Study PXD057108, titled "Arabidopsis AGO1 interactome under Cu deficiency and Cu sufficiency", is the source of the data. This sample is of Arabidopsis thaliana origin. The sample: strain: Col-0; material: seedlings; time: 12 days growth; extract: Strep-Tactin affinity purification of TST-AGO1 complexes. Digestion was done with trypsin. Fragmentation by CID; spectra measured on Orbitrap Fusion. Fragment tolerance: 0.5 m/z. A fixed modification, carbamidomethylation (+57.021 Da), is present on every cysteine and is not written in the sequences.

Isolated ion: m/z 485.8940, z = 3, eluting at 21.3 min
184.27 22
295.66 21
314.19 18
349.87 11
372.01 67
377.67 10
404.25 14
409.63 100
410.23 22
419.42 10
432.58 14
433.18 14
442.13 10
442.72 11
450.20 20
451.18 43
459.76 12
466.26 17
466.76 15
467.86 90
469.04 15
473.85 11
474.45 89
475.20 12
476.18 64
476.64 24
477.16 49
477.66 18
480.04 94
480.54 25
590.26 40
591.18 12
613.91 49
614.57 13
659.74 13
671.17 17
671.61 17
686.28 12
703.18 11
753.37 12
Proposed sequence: NDGREMYGETKR [0.99]
Molecular formula: C58H94N20O22S | Explained intensity: 34% | Cleavages seen: 6 of 11 | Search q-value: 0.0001 | Precursor neutral mass: 1454.660 Da
Explained peaks:
409.63 → y10^3
480.04 → precursor-H2O^3
613.91 → y10^2
590.26 → y5
295.66 → y7^3 or y5^2
671.61 → y11^2
404.25 → y3
591.18 → y5 M+1
753.37 → y6
703.18 → b6
442.72 → y7^2
377.67 → y6^2